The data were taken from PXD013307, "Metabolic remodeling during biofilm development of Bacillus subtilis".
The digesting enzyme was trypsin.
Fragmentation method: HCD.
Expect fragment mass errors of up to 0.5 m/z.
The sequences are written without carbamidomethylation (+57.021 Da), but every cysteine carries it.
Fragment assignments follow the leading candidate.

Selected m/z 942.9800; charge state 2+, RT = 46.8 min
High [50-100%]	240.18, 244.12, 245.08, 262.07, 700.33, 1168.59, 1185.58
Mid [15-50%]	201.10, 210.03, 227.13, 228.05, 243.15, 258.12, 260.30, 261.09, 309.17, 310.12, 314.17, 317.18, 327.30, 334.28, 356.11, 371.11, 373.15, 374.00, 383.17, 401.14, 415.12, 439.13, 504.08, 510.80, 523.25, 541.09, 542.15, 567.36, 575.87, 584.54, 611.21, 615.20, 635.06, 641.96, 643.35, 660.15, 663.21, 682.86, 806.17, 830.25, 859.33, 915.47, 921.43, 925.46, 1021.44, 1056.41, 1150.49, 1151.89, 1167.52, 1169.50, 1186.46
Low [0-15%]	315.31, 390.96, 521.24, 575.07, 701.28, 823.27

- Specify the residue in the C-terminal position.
  D, aspartate.

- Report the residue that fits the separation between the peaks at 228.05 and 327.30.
  A residue mass of 99.07, that of valine (V), matches the observed gap of 99.25.

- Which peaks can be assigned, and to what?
  210.03 is b2-H2O+; 228.05 is b2+; 244.12 is y2-H2O+ or y4-NH3++; 245.08 is y2-NH3+; 262.07 is y2+; 309.17 is b3-H2O+; 310.12 is b3-NH3+; 327.30 is b3+; 373.15 is y3-H2O+; 504.08 is y4+; 523.25 is b5+; 641.96 is b11++; 643.35 is b6-NH3+; 700.33 is y6+; 701.28 is y6+ M+1; 823.27 is b7+; 1021.44 is b9-NH3+; 1167.52 is b10-H2O+; 1168.59 is b10-NH3+; 1169.50 is b10-NH3+ M+1; 1185.58 is b10+; 1186.46 is b10+ M+1

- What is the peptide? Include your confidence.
  QVVPVHYNTFPVIEQD
Match probability: 99%

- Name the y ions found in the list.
  y2, y4 and y6.

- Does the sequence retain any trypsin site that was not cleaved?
  No missed sites.